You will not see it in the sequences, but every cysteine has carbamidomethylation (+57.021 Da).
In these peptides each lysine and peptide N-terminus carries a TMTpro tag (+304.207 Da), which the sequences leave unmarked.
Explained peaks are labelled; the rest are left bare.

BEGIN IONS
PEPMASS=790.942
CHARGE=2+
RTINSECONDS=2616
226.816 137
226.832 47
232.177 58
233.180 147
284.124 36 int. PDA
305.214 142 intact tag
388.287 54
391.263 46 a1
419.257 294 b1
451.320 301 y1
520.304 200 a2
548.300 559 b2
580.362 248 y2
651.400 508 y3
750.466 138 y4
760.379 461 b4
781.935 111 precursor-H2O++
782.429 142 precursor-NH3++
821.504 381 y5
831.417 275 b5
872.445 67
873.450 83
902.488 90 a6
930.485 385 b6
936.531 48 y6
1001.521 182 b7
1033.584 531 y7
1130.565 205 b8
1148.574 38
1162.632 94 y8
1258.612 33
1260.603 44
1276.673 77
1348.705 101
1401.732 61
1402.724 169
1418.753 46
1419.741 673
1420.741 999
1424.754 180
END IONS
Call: NEPDAVAEK
Conf.: 99%
PTMs: only the fixed ones; Formula: C56[13C]14H115N13[15N]4O23; Calculated mass: 1579.8703 Da; Bond coverage: 8 of 8; Precursor neutral mass: 1579.869 Da; Residues whose order the peaks leave open: none

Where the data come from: The peptides result from digestion with trypsin. The mass spectrometer used for acquisition was Orbitrap Fusion Lumos.